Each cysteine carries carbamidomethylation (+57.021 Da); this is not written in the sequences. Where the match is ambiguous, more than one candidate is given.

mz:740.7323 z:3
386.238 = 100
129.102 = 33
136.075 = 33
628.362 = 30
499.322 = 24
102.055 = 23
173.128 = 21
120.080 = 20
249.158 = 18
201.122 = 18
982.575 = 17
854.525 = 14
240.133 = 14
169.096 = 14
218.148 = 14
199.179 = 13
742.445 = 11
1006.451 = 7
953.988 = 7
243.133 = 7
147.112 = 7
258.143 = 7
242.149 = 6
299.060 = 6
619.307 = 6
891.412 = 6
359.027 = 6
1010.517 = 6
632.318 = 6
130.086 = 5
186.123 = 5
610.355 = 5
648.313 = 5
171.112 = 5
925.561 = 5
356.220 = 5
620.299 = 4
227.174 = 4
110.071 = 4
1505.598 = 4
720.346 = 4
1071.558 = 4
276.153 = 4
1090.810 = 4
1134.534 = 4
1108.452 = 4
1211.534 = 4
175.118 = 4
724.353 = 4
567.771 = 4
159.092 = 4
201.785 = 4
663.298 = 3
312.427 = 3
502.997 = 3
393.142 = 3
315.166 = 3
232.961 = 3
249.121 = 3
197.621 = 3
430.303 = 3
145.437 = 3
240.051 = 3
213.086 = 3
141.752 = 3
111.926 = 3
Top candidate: LYN[Deamidated]NITFEELGALLEIPAAK
Confidence: 55%
Other candidates: LYNN[Deamidated]ITFEELGALLEIPAAK, probability 45%
Same sequence; the site is what is uncertain.
From protein: COP9 signalosome complex subunit 4 (COPS4, Q9BT78)
Taxon: Homo sapiens
Neutral mass: 2219.175 Da
Ion assignments for the first candidate: 147.112 y1, 218.148 y2, 386.238 y4, 499.322 y5, 628.362 y6, 854.525 y8, 925.561 y9, 982.575 y10, 619.307 b5, 720.346 b6, 129.102 y1-H2O, 130.086 y1-NH3, 201.122 y2-NH3, 610.355 y6-H2O, 249.158 a2, 169.096 internal PA, 171.112 internal LG, 199.179 internal LL-CO, 227.174 internal LL, 240.133 internal PAA, 242.149 internal LGA, 243.133 internal EL, 249.121 internal TF, 102.055 imm. E, 120.080 imm. F, 136.075 imm. Y

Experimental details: Source organism: Homo sapiens. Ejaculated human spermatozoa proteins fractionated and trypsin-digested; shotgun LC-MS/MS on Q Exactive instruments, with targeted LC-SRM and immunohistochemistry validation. The sample was digested using trypsin. The fragments were produced by HCD.